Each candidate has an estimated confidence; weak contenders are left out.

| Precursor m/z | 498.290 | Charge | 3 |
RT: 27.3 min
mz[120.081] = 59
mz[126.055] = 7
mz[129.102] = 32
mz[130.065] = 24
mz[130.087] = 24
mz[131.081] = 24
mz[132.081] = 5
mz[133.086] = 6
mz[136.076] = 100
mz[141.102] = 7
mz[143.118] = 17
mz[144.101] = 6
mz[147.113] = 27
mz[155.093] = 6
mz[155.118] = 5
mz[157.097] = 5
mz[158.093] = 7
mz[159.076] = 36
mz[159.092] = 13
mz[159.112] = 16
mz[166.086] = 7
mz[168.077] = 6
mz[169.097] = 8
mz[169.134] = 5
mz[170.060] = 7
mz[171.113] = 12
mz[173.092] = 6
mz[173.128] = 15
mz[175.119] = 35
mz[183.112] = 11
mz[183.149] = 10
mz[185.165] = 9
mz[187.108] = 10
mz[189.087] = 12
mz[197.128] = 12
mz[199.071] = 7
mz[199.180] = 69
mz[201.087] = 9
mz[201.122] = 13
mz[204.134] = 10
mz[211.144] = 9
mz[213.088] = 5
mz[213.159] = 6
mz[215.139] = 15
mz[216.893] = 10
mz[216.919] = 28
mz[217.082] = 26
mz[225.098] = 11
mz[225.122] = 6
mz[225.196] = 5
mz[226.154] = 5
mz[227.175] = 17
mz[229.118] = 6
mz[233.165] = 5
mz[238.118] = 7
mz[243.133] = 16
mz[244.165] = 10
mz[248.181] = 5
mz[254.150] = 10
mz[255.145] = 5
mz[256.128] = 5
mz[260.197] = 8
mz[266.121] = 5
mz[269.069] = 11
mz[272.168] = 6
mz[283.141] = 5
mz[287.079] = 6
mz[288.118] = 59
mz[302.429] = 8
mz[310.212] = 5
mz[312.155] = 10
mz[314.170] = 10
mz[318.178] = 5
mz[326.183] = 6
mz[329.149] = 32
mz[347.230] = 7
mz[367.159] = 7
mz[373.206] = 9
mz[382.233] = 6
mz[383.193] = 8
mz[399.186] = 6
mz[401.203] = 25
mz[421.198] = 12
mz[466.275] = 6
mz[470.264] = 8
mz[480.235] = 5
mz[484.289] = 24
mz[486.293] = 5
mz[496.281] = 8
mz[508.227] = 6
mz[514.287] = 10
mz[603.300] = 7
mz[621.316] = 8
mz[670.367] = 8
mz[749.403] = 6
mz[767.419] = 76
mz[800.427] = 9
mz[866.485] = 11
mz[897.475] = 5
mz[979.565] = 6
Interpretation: ILSAELVPWHSLK - 0.99
Molecular formula: C71H113N17O18 | Explained intensity: 35% | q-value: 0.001 | Protein: Centrosomal protein of 70 kDa (Cep70, Q6IQY5) | Residues: 434-446 | Protein's organism: Mus musculus | Observed mass: 1491.848 Da | Order taken from the database: S3-E5
Fragment matches:
147.113 y1 +K
260.197 y2 +L
347.230 y3 +S
484.289 y4 +H
670.367 y5 +W
767.419 y6 +P
866.485 y7 +V
979.565 y8 +L
227.175 b2 +IL
514.287 b5 +SAE
129.102 y1-H2O
130.087 y1-NH3
466.275 y4-H2O
749.403 y6-H2O
496.281 b5-H2O
199.180 a2
486.293 a5
288.118 internal SAE
310.212 internal LVP
314.170 internal AEL
401.203 internal LSAE
421.198 internal PWH
508.227 internal PWHS
621.316 internal PWHSL
159.092 imm W

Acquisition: Species of origin: Mus musculus. Recorded for this sample: strain: E14 embryonic stem cells; material: cells; treatment: control: 3HA tag only (empty pCAG-3HA); extract: anti-HA immunoprecipitation. Protease for the digest: trypsin. The fragmentation method was HCD, and the measurements were made on Q Exactive.